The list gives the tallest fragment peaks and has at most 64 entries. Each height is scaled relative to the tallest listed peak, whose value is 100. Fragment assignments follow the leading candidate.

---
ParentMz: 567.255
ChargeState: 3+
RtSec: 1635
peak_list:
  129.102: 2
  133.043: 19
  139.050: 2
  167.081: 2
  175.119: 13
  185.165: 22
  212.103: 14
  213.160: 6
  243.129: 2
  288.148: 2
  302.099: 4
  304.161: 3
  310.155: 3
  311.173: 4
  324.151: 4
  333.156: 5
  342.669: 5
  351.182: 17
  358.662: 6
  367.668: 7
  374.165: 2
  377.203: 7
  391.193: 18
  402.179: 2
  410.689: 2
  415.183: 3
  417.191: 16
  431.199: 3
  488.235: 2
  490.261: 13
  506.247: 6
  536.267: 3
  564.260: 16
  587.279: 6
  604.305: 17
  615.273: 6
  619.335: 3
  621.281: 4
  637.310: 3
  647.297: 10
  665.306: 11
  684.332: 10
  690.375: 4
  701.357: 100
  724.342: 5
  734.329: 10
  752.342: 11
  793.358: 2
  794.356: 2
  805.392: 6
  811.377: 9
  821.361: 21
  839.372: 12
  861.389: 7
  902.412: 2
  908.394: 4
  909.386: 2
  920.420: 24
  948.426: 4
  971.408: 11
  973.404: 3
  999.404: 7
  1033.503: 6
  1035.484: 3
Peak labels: 133.043 imm C(cam) | 175.119 y1 | 212.103 int. PN | 288.148 b2 | 304.161 y2 | 311.173 int. PNV | 324.151 b5-H2O++ | 333.156 b5++ | 342.669 y6-NH3++ | 351.182 y6++ | 367.668 b6-H2O++ | 374.165 y3-NH3 | 391.193 y3 | 417.191 b3 | 431.199 y7++ | 490.261 y4 | 536.267 a4 | 564.260 b4 | 587.279 y5-NH3 | 604.305 y5 | 637.310 a5 | 647.297 b5-H2O | 665.306 b5 | 684.332 y6-NH3 | 701.357 y6 | 724.342 a6 | 734.329 b6-H2O | 752.342 b6 | 811.377 a7 | 821.361 b7-H2O | 839.372 b7 | 861.389 y7 | 948.426 y8 | 971.408 a8 | 999.404 b8
First choice: RMEFTSSC[+57.0215]PNVSER - 0.99
Modifications: carbamidomethylation on C8 | Chemical formula: C68H110N22O25S2 | Monoisotopic mass: 1698.7454 Da | Matched intensity: 75% | Bonds covered: 12 of 13 | Neutral mass: 1698.743 Da

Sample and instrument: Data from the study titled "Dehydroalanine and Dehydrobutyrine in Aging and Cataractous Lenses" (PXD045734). The sample was prepared from Homo sapiens. Proteins were proteolysed with trypsin. Instrument used: Q Exactive. Fragmentation used: HCD.